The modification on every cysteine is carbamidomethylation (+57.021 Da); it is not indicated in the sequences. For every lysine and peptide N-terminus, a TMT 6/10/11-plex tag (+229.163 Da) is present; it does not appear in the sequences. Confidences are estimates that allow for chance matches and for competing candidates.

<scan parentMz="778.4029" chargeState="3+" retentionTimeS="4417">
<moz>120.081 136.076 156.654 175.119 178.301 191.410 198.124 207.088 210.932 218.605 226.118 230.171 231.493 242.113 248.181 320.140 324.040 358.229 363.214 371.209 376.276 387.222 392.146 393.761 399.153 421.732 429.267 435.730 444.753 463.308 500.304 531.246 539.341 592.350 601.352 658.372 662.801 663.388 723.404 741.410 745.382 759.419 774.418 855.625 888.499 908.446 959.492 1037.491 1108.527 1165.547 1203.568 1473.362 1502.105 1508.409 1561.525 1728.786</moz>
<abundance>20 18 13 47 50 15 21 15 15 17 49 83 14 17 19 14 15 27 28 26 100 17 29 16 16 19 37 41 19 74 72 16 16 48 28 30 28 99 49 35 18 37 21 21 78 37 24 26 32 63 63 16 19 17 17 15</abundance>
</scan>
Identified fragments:
m/z 376.276: y1 +K
m/z 463.308: y2 +S
m/z 592.350: y3 +E
m/z 663.388: y4 +A
m/z 888.499: y6 +PQ
m/z 444.753: y6^2
m/z 358.229: b1 +Q
m/z 429.267: b2 +A
m/z 500.304: b3 +A
m/z 601.352: b4 +T
m/z 658.372: b5 +G
m/z 759.419: b6 +T
m/z 959.492: b8 +EA
m/z 1203.568: b10 +ED
m/z 774.418: y5-17
m/z 387.222: y5-18^2
m/z 908.446: y15-18^2
m/z 741.410: b6-18
m/z 198.124: internal PQ-28
m/z 226.118: internal PQ
m/z 230.171: cleaved tag
Peptide: QAATGTEAEDLEPQAESK
ID confidence: 99%
Competing matches: none found
Mods: only the fixed ones
Chemical formula: C92[13C]8H163N23[15N]2O38
Calculated mass: 2332.1800 Da
Explained intensity: 55%
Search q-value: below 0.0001
Protein match: Exocyst complex component 3-like protein 4 (Exoc3l4, Q6DIA2)

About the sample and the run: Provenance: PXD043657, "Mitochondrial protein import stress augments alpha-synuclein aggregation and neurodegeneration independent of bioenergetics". Species: Mus musculus. Recorded for this sample: material: spinal cord, Triton X-100 insoluble fraction; extract: 0.5% Triton X-100 insoluble fraction. Cleavage enzyme: trypsin. The mass spectrometer used for acquisition was Orbitrap Fusion Lumos.